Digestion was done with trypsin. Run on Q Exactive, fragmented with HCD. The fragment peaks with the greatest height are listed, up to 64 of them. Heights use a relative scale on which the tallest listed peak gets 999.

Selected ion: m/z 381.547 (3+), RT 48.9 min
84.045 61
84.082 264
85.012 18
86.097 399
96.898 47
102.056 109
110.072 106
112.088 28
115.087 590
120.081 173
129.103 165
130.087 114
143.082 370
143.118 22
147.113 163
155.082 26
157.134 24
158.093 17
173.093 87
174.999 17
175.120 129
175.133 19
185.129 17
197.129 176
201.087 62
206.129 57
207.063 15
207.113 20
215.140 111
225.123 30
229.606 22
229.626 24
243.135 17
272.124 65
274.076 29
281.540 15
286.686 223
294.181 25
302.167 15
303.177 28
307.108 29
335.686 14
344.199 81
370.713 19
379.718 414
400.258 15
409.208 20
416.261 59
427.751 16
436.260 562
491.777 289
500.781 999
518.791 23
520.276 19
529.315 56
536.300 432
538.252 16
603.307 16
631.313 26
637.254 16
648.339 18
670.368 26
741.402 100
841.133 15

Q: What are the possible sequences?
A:
1) AAEIADRIGAR [firm, 99%]

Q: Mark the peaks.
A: Imm-E-H2O 84.045 | Imm-L/I 86.097 | Imm-E 102.056 | Imm-R-NH3 112.088 | a2 115.087 | b2 143.082 | internal-IA-CO 157.134 | y1-NH3 158.093 | internal-AE-CO 173.093 | y1 175.120 | internal-IA 185.129 | internal-AE 201.087 | internal-EI-CO 215.140 | internal-EI-H2O 225.123 | internal-EI 243.135 | b3 272.124 | y5^2 286.686 | y3 303.177 | y6-NH3^2 335.686 | y6^2 344.199 | y7-H2O^2 370.713 | y7^2 379.718 | y4 416.261 | y8-NH3^2 427.751 | y8^2 436.260 | y9-H2O^2 491.777 | y9^2 500.781 | y10^2 536.300 | y6-NH3 670.368 | y7-NH3 741.402

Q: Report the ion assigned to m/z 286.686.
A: The peak at m/z 286.686 is assigned to y5^2, which represents the last 5 residues (RIGAR), charge 2+.

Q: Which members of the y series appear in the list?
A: y1, y3, y4, y5, y6, y7, y8, y9 and y10.